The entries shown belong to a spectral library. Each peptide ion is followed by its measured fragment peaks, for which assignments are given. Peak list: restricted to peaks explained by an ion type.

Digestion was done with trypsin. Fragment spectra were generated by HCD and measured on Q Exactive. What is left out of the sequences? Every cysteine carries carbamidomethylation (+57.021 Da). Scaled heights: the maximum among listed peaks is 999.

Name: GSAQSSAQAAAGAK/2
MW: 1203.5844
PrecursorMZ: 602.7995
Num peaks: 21
101.071 174 imm. Q
129.103 220 y1-H2O+
130.086 101 y1-NH3+
145.061 102 b2+
147.113 199 y1+
198.088 420 b3-H2O+
200.103 364 AQ internal
216.100 158 b3+
218.150 110 y2+
275.172 302 y3+
329.183 100 y4-NH3+
346.210 176 y4+
417.248 157 y5+
486.253 233 y11-H2O++
488.285 242 y6+
616.342 207 y7+
687.384 306 y8+
774.413 548 y9+
861.442 999 y10+
972.464 141 y11-NH3+
989.498 103 y11+
Assignment confidence: 99%